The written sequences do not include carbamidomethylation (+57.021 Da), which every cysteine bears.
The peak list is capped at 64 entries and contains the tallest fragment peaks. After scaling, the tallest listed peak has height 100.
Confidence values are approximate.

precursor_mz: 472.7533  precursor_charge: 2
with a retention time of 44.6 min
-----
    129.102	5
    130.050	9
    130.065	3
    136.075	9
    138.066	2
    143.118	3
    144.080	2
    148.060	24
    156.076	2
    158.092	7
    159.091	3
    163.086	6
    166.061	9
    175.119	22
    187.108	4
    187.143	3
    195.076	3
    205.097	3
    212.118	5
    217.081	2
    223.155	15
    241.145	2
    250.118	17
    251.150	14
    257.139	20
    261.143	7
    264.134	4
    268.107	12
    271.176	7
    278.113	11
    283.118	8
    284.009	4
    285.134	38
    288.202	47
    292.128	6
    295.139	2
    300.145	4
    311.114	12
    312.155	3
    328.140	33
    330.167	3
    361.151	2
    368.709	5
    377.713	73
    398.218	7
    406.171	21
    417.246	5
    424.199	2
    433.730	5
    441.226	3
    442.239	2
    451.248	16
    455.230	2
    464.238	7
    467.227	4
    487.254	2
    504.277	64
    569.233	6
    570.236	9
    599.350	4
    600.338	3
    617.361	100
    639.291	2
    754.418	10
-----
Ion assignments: y(1) = 175.119 | y(2) = 288.202 | y(3) = 417.246 | y(4) = 504.277 | y(5) = 617.361 | y(6) = 754.418 | y(6)++ = 377.713 | b(2) = 328.140 | b(3) = 441.226 | y(1)-NH3 = 158.092 | y(2)-NH3 = 271.176 | y(4)-NH3 = 487.254 | y(5)-H2O = 599.350 | y(5)-NH3 = 600.338 | y(6)-H2O++ = 368.709 | b(5)-H2O = 639.291 | a(1) = 163.086 | a(2) = 300.145 | parent-NH3++ = 464.238 | internal SE = 217.081 | internal HL-CO = 223.155 | internal HL = 251.150 | internal LSE-H2O = 312.155 | internal LSE = 330.167 | internal HLSE = 467.227
Sequences that fit: {"[Carbamyl]-FHLSEIR": "high, 90%"}
Calculated monoisotopic mass: 943.4876 Da
Precursor mass error: +4.7 ppm
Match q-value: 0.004
Neutral mass: 943.492 Da

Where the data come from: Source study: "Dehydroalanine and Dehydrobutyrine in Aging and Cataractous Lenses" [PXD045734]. The sample is from Homo sapiens. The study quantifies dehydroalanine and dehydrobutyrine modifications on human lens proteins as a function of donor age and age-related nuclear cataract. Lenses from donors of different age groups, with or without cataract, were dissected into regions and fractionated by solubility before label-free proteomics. The sample: material: lens fiber cells; extract: urea-insoluble fraction; lens region: outer nucleus. Enzyme: trypsin. The instrument in this experiment was Q Exactive; ions were fragmented by HCD.